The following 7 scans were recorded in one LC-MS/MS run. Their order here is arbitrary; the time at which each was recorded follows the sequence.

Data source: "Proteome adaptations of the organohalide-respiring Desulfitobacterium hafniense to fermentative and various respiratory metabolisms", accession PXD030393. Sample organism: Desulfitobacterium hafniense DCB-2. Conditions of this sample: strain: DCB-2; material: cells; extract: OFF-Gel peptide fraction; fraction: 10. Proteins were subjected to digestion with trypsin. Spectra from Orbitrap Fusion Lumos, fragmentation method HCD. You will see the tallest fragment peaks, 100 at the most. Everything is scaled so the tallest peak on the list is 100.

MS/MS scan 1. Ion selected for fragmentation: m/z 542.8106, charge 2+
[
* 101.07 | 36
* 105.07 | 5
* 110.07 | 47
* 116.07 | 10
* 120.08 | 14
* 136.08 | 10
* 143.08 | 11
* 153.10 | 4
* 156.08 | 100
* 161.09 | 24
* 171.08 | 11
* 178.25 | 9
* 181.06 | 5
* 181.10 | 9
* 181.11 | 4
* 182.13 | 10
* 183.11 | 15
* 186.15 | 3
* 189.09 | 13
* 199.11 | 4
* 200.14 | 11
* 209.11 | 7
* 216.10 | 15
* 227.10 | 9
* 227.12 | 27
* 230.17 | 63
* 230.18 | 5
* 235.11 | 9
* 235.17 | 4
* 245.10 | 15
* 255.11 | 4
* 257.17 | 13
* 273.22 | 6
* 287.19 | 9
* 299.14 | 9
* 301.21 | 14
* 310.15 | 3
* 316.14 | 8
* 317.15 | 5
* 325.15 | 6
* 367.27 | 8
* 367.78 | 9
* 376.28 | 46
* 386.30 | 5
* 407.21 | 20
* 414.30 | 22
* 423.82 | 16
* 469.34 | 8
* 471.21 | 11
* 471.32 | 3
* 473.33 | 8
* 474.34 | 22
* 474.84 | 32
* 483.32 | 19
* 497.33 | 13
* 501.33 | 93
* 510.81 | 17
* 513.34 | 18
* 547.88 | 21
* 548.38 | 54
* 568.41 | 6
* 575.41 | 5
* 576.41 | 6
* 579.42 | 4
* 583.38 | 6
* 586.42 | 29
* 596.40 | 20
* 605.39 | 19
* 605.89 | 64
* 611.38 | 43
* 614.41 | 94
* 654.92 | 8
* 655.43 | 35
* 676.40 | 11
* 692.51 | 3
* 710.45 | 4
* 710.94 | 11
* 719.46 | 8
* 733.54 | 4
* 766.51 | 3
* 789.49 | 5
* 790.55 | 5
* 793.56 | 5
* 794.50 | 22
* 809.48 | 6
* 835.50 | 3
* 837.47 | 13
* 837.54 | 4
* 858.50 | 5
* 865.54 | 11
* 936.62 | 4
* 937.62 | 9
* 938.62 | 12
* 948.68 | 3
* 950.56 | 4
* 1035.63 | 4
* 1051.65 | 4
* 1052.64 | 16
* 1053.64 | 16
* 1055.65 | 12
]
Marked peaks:
y1 156.08
y2 227.12
y4 471.21
b1 301.21
b2 414.30
b3 501.33
b4 614.41
b6 858.50
y2-H2O 209.11
y3-CH4SO 310.15
y4-CH4SO 407.21
b3-H2O 483.32
b4-H2O 596.40
b6-CH4SO 794.50
b7-CH4SO 865.54
a1 273.22
a2 386.30
a3 473.33
a4 586.42
precursor-CH4SO^2+ 510.81
PM(ox)A internal 316.14
Imm-H 110.07
intact tag 230.17
Best hit: (tmt)-ALSIPM(ox)AH - 90% or (tmt)-ALSIP(ox)MAH - 10%
Elution time: 75.8 minutes

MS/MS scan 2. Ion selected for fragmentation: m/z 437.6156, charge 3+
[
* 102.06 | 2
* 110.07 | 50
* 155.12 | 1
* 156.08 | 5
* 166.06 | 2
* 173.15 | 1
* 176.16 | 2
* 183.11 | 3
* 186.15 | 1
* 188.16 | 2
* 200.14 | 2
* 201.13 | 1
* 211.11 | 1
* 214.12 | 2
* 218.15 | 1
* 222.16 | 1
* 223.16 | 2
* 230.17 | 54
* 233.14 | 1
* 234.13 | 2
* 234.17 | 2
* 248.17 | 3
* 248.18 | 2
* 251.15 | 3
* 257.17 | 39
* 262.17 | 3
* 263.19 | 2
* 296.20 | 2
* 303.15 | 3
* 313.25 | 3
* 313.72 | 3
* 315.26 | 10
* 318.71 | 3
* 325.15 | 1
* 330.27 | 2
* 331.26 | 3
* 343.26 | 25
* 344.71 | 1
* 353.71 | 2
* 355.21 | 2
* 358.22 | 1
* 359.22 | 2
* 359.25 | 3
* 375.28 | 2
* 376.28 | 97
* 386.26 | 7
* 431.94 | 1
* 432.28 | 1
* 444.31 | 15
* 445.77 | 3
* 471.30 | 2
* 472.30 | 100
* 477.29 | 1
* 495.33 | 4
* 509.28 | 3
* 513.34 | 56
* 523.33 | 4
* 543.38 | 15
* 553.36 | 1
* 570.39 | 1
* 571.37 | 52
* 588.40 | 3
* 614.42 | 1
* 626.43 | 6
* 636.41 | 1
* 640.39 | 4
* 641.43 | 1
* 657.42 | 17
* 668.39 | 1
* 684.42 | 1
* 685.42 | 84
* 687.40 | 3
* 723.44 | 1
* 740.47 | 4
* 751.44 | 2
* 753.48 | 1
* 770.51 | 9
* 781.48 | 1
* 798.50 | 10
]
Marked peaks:
y1 376.28
y2 513.34
y2^2+ 257.17
y3 626.43
y3^2+ 313.72
y4 740.47
b1 343.26
b2 472.30
b3 571.37
b4 685.42
b5 798.50
y1-NH3 359.25
y2-H2O 495.33
y4-NH3 723.44
b3-H2O 553.36
b4-NH3 668.39
b5-NH3 781.48
a1 315.26
a2 444.31
a3 543.38
a4 657.42
a5 770.51
precursor-NH3^3+ 431.94
VN internal 214.12
LH-CO internal 223.16
LH internal 251.15
Imm-E 102.06
Imm-H 110.07
intact tag 230.17
precursor-NH3^3+ isotope 432.28
Best hit: (tmt)-LEVNLHK(tmt) - 99%
Elution time: 76.3 minutes

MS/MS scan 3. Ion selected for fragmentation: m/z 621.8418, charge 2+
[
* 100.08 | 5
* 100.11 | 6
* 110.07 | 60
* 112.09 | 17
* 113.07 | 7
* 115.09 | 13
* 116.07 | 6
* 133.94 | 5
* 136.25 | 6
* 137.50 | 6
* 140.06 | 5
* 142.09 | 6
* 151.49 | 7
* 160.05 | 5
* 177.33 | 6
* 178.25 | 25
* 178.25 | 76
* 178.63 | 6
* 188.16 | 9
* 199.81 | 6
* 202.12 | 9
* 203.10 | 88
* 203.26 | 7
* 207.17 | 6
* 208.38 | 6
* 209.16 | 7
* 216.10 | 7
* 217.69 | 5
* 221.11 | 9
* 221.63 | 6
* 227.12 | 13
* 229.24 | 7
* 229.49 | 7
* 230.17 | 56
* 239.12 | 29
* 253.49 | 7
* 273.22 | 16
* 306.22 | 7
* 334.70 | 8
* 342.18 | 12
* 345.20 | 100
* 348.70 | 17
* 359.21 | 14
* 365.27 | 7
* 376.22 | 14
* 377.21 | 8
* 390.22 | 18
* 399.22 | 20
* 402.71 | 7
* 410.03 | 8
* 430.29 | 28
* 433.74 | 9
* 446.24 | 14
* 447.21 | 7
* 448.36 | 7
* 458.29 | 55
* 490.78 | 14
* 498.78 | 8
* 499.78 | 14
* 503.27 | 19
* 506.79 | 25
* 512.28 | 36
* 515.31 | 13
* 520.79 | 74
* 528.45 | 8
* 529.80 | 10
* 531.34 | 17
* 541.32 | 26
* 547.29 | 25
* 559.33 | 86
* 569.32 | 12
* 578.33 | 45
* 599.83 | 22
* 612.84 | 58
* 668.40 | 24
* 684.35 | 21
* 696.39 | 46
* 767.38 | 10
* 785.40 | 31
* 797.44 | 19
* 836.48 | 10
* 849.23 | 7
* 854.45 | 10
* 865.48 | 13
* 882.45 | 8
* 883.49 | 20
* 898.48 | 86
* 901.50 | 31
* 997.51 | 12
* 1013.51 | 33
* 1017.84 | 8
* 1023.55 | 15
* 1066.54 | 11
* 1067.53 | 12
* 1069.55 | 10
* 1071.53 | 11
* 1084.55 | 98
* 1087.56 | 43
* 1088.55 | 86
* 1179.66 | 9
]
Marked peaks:
y2 203.10
y3 359.21
y4 446.24
y5 547.29
y6 684.35
y7 785.40
y8 898.48
b1 345.20
b2 458.29
b3 559.33
b4 696.39
b4^2+ 348.70
b5 797.44
b5^2+ 399.22
b7^2+ 520.79
b8^2+ 569.32
y3-NH3 342.18
y7-H2O 767.38
b3-H2O 541.32
b5-H2O^2+ 390.22
b6-H2O^2+ 433.74
b7-NH3 1023.55
b7-NH3^2+ 512.28
a2 430.29
a3 531.34
a4 668.40
precursor-H2O^2+ 612.84
TH-H2O internal 221.11
TH internal 239.12
Imm-H 110.07
Imm-R-NH3 112.09
intact tag 230.17
Best hit: (tmt)-DLTHTSRPS - 99%
Elution time: 45.6 minutes

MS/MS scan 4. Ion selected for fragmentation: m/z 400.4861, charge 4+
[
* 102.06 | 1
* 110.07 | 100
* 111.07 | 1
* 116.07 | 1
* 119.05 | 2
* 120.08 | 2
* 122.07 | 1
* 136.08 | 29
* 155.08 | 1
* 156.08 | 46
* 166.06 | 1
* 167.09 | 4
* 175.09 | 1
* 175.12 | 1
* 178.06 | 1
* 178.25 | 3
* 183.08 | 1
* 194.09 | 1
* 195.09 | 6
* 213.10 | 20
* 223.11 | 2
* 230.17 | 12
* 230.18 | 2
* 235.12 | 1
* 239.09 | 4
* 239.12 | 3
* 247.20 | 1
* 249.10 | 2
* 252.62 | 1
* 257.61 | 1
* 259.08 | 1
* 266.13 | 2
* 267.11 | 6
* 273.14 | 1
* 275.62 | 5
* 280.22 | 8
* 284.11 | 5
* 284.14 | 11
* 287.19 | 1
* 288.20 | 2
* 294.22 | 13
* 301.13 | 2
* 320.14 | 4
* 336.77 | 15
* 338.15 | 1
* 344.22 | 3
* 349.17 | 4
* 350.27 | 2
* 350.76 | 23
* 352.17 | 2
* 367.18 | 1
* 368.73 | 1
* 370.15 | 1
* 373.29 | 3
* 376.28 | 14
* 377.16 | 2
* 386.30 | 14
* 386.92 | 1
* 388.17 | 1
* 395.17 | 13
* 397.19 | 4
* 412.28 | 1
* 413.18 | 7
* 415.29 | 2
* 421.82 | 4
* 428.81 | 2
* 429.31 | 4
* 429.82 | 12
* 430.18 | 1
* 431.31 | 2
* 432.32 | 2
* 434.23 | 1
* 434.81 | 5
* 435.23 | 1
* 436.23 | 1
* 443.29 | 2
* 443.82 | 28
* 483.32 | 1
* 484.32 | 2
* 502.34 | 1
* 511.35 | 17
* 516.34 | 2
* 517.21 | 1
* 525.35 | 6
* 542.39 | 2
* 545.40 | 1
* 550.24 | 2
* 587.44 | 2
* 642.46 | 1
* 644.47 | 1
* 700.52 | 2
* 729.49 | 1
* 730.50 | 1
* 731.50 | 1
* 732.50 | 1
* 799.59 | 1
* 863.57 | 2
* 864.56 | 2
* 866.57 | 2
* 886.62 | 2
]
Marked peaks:
y1 156.08
y2 213.10
y3 284.14
y4 413.18
y5 550.24
y5^2+ 275.62
b1 587.44
b1^2+ 294.22
b2 700.52
b2^2+ 350.76
b3 799.59
b4 886.62
b4^2+ 443.82
b5^2+ 525.35
y2-H2O 195.09
y3-H2O 266.13
y4-H2O 395.17
b4-H2O^2+ 434.81
b5-H2O^2+ 516.34
HE-CO internal 239.12
HE-H2O internal 249.10
HE internal 267.11
YH-CO internal 273.14
YH internal 301.13
HEA-H2O internal 320.14
HEA internal 338.15
SYH-H2O internal 370.15
SYH internal 388.17
YHE internal 430.18
SYHE internal 517.21
Imm-E 102.06
Imm-H 110.07
Imm-Y 136.08
intact tag 230.17
Best hit: (tmt)-K(tmt)LVSYHEAGH - 99%
Elution time: 56.4 minutes

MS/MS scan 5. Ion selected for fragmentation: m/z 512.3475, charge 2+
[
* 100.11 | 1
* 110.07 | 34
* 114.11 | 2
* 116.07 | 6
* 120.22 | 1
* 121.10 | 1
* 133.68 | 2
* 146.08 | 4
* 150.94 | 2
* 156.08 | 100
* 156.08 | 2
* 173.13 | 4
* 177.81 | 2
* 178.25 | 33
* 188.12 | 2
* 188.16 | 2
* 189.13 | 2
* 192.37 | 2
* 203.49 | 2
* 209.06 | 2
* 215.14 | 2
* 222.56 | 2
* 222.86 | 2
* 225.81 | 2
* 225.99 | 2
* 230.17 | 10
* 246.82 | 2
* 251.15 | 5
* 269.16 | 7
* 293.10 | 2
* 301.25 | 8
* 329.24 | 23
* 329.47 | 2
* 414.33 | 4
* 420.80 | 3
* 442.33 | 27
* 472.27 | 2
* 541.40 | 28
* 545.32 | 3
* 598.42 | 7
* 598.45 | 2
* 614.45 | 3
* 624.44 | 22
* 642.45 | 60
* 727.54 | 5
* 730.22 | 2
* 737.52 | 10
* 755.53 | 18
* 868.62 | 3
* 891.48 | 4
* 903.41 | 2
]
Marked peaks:
y1 156.08
y2 269.16
b1 329.24
b2 442.33
b3 541.40
b4 642.45
b5 755.53
b6 868.62
y2-H2O 251.15
b4-H2O 624.44
b5-H2O 737.52
a1 301.25
a2 414.33
a4 614.45
a5 727.54
TL internal 215.14
Imm-H 110.07
intact tag 230.17
Best hit: (tmt)-VLVTLLH - 98%
Elution time: 103.5 minutes

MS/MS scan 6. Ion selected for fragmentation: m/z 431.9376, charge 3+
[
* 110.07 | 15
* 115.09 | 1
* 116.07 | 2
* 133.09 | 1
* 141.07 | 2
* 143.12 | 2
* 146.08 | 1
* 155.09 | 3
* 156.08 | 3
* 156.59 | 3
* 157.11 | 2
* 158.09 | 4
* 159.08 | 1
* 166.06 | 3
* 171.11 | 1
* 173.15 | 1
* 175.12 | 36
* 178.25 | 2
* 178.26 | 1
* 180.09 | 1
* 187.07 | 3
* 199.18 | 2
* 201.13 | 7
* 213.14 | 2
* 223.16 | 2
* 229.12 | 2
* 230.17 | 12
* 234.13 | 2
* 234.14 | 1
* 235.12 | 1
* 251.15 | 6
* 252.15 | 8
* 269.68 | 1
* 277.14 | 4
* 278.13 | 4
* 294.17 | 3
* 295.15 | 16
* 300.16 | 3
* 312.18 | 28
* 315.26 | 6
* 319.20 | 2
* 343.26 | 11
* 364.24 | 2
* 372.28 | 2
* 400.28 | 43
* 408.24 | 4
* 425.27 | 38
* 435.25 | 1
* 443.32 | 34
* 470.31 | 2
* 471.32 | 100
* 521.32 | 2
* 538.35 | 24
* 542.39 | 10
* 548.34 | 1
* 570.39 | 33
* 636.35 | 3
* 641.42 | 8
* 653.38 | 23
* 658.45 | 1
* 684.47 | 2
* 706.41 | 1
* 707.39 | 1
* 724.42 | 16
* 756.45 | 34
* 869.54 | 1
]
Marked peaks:
y1 175.12
y2 312.18
y2^2+ 156.59
y3 425.27
y3^2+ 213.14
y4 538.35
y4^2+ 269.68
y5 653.38
y6 724.42
b1 343.26
b2 400.28
b3 471.32
b4 570.39
b5 641.42
b6 756.45
b7 869.54
y1-H2O 157.11
y1-NH3 158.09
y2-H2O 294.17
y2-NH3 295.15
y3-NH3 408.24
y4-NH3 521.32
y5-NH3 636.35
y6-H2O 706.41
y6-NH3 707.39
a1 315.26
a2 372.28
a3 443.32
a4 542.39
AV-CO internal 143.12
AD-CO internal 159.08
AV internal 171.11
AD internal 187.07
DI-CO internal 201.13
IH-CO internal 223.16
DI internal 229.12
IH internal 251.15
ADI internal 300.16
IIH internal 364.24
Imm-H 110.07
intact tag 230.17
Best hit: (tmt)-LGAVADIIHR - 99%
Elution time: 88.5 minutes

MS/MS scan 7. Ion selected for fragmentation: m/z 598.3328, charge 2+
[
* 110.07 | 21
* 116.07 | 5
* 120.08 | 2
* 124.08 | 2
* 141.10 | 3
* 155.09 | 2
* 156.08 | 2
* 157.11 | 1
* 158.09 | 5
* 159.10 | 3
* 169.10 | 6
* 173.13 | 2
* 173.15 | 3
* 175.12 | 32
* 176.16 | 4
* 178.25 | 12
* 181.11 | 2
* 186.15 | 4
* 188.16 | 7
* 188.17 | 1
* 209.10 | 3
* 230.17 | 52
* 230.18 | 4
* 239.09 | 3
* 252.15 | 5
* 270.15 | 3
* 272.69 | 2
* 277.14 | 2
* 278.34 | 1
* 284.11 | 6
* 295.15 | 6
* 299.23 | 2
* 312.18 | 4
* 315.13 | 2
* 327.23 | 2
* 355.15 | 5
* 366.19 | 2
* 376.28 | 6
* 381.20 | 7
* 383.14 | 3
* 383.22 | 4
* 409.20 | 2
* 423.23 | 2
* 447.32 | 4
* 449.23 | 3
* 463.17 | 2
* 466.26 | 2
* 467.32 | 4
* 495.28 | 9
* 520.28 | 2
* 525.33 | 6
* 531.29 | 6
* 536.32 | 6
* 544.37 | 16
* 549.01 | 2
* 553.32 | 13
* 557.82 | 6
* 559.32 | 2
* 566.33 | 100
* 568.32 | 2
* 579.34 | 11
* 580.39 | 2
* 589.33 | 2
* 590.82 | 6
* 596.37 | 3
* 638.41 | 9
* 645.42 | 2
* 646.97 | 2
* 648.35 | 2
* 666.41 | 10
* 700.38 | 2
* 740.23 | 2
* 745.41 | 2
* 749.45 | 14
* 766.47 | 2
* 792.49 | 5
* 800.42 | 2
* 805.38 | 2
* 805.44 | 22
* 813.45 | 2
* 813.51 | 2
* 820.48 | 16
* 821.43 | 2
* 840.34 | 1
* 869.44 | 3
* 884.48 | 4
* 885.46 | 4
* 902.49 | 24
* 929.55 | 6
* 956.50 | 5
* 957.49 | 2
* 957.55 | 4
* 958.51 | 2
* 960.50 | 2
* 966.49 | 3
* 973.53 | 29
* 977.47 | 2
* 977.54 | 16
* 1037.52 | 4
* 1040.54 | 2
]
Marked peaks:
y1 175.12
y2 312.18
y3 383.22
y7 869.44
b1 327.23
b3 553.32
b4 666.41
b5 813.45
b6 884.48
y1-H2O 157.11
y1-NH3 158.09
y2-NH3 295.15
y3-NH3 366.19
y4-CH4SO 466.26
y5-CH4SO 579.34
y7-CH4SO 805.44
b5-CH4SO 749.45
b6-CH4SO 820.48
b7-CH4SO 957.55
a1 299.23
a3 525.33
a4 638.41
precursor-CH4SO^2+ 566.33
precursor-H2O^2+ 589.33
Imm-H 110.07
intact tag 230.17
Best hit: (tmt)-PPELM(ox)AHR - 99%
Elution time: 55.3 minutes